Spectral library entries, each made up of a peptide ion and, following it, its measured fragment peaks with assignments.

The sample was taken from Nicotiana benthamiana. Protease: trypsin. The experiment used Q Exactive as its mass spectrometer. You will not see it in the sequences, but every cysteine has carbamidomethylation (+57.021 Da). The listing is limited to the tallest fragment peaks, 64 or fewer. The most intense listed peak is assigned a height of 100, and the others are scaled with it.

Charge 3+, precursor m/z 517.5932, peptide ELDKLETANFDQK
101.0712 25 imm. Q
102.0552 39 a1
110.0715 23
115.0868 17
120.0808 59 imm. F
128.1071 19
129.0659 26
129.1022 100 y1-H2O
130.0861 23 y1-NH3
136.0756 76
143.0812 15
143.1176 15
147.1127 32 y1
155.0810 9
173.0921 19
173.1283 61
175.1187 41
180.1015 17
183.1489 19
185.1649 12
197.1284 39
199.1798 9
201.0857 10
201.1233 24
215.1383 27 a2
217.0804 10
226.1181 22
227.1017 10
240.1343 15
242.1497 17
244.1285 13
244.1653 11
257.1614 17 y2-H2O
258.1091 14
258.1436 34 y2-NH3
275.1724 31 y2
287.0989 9
329.1443 10
388.2315 12
390.1982 13 y3
468.2468 9 b4-H2O
486.2671 10
532.2758 9
537.2659 17 y4
547.3168 9
562.3208 10
563.3195 20
572.3522 10
581.3314 24 b5-H2O
593.2946 15
604.3412 13
634.2803 9 y5-NH3
651.3079 31 y5
679.3411 24
710.3737 13 b6-H2O
719.3688 24
722.3495 11 y6
731.4095 11
774.3747 10
775.4167 21
792.4231 19
793.4167 21
832.4519 27
922.4520 10
Conf.: high

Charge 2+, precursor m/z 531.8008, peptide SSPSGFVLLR
101.0712 9
102.0552 32
110.0715 14
116.0706 6
120.0808 67 imm. F
129.0659 15
129.1022 45
130.0863 12
132.0809 7
136.0756 28
137.0959 6
143.1177 20
147.0763 28 a2
147.1126 16
157.0971 35
157.1334 6
158.0915 10 y1-NH3
169.0853 24
169.0979 6
171.1123 6
175.0714 14 b2
175.1187 56 y1
177.1020 29
180.1013 8
185.0920 32
197.0912 6
197.1281 10
199.1803 11
201.1234 8
211.0963 28
215.1390 24
224.1025 7 PSG-H2O internal
242.1129 7 PSG internal
243.1340 10
249.1227 7
276.1668 16
288.2030 8 y2
290.1865 16
291.1198 10
305.1603 7
322.0299 14
322.1874 14
333.0067 21
361.1877 7
389.1808 6 PSGF internal
393.2245 18
401.2864 14 y3
444.7684 57 y8++
464.2624 20
474.2454 17
500.3549 20 y4
561.2808 12
577.2961 8
578.3043 35
647.4238 12 y5
677.3713 6
704.4458 59 y6
706.3394 16
745.4048 8
773.4721 6 y7-H2O
791.4772 100 y7
801.4580 13
802.4477 7
888.5297 43 y8
Conf.: high

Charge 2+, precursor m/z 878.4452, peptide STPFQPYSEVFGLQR
101.0712 15 imm. Q
102.0554 4 imm. E
110.0716 9
115.0868 3
120.0808 22 imm. F
129.1022 21
130.0865 8
136.0758 16 imm. Y
143.1179 6 GL-CO internal
147.1129 9
155.0814 3
157.1337 3
171.1126 4 GL internal
175.1188 11 y1
181.0973 3
183.1131 4
183.1488 6
185.1649 4
200.1394 6
201.1230 4 EV-CO internal
211.1433 4
212.1020 4
215.1391 7
217.1334 22 PF-CO internal
225.1230 4
228.1342 4
229.1180 4 EV internal
230.1139 3
245.1284 29 PF internal
253.0926 4
262.1544 13
268.1295 4 b3-H2O
276.1341 7 FQ internal
286.1396 7 b3
345.1933 4
373.1868 47 PFQ internal
415.1961 3 b4-H2O
473.2857 5 y4
543.2585 4 b5-H2O
546.7266 5
555.7332 4
604.3275 4
620.3526 9 y5
653.3297 7 y11-H2O++
653.8342 8 y11-NH3++
703.4057 4
719.4279 6 y6
784.4047 4 y13++
832.4457 5
848.4578 4 y7
903.4761 13
935.4993 7 y8
936.4868 4
1009.4102 3
1016.5616 12
1098.5704 6 y9
1115.6249 6
1195.6102 100 y10
1271.6168 3
1306.6567 6 y11-NH3
1307.6376 4
1323.6591 6 y11
1324.6815 5
1470.7299 3 y12
Conf.: fairly high

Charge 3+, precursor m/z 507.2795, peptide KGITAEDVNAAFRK
101.0710 9
102.0552 14 imm. E
110.0715 9
119.0491 6
120.0807 18 imm. F
129.0657 5
129.1021 40 y1-H2O
130.0650 6
130.0860 7 y1-NH3
136.0756 100
143.1178 13
147.1128 12 y1
158.0923 9
169.0968 5 b2-NH3
171.1130 8
173.0917 7
175.1187 15
178.0857 9
186.1239 6 b2
187.1078 6
187.1436 13
199.0714 12
204.1341 9
207.1125 6
216.0975 29
223.1074 17
244.0924 22
251.1023 10
296.6805 7 y5++
317.2196 9
345.1891 6 y6-NH3++
346.1235 7
353.7026 7 y6++
368.1544 7
393.2231 10
402.2452 11
450.2817 17 y3
464.2593 10
471.2931 14 b5
497.7948 10
515.3311 6
521.3188 30 y4
561.2854 5
578.3037 10
592.3563 31 y5
598.3651 9
600.3331 13 b6
600.8159 6
655.3884 20
662.3307 15
689.3735 17 y6-NH3
697.3508 8 b7-H2O
698.3317 6 b7-NH3
706.3989 35 y6
715.3614 63 b7
727.3944 6
756.4767 6
761.4027 12
768.4725 14
769.4763 18
814.4313 17 b8
848.4346 10
849.4400 11
928.4756 6 b9
Conf.: high

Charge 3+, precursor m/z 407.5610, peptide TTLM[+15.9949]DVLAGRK
110.0715 13
112.0760 15
120.0808 62
127.1116 29
129.1022 77 y1-H2O
130.0862 80 y1-NH3
136.0755 44
139.0754 7
143.1178 13
147.1126 25 y1
157.0969 25
157.1332 14
169.1333 10
173.1284 9
175.1072 38 a2
175.1193 20
180.1015 46
183.1489 11
185.0919 11 b2-H2O
185.1646 48
187.1078 10
187.1439 41
197.1284 25
199.1440 9
199.1803 33
203.1023 25 b2
211.1446 10
213.1597 12
215.1386 15
232.1402 11
233.1648 9
237.1085 16
244.1651 9
261.1263 11
263.0695 18
272.6825 10 y5++
283.1429 10
298.1757 10 b3-H2O
303.1773 33
360.2346 33 y3
362.1370 11 M[+15.9949]DV internal
376.1530 26 LM[+15.9949]D internal
414.2447 7 y4-NH3
416.2604 24
421.2484 14 y8-CH4SO++
431.2720 100 y4
447.2278 8
453.2464 21 y8++
477.7892 15 y9-CH4SO++
486.2924 19
509.7884 17 y9++
544.3561 76 y5
559.3193 54
578.2456 9 b5
587.3675 11
599.3745 13
600.3840 16
630.3655 12
643.4238 21 y6
687.4152 11
700.4177 7
758.4510 41 y7
841.4885 10 y8-CH4SO
850.4735 9
Conf.: high

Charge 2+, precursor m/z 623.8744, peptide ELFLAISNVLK
102.0551 3 a1
103.0544 2
110.0714 2
120.0808 100 imm. F
129.1021 7 y1-H2O
130.0863 5 y1-NH3
133.0429 2
136.0756 3
144.0653 3
147.1126 9 y1
157.1337 2 LA-CO internal
165.1020 6
175.1188 4
185.1282 2 LA internal
189.0867 3
197.1284 5
199.0711 3
201.0870 5
201.1232 3 IS internal
215.1390 18 a2
217.0805 2
225.1234 3 b2-H2O
232.0749 2
233.1646 56 LF-CO internal
243.1334 13 b2
260.1963 2 y2
261.1594 25 LF internal
272.1236 5
276.1696 2
288.1339 2
294.1808 9
301.1502 3 SNV internal
308.1054 4
314.0979 4
314.1704 2
332.1081 6
332.1959 2 FLA internal
361.1176 5
372.1910 5 b3-H2O
379.1426 2
390.2017 4 b3
393.2243 2
407.2646 4
414.2365 2 ISNV internal
432.1541 7
457.2816 2
464.2624 8
478.3032 6
485.2734 5 b4-H2O
545.2370 2
560.3403 7 y5
577.3456 14
607.3461 4
673.4242 7 y6
678.3813 9
690.4301 4
692.3066 3
744.4611 16 y7
805.4566 6
822.4801 2
838.4124 12
857.5460 6 y8
985.4805 13
1004.6144 5 y9
Conf.: high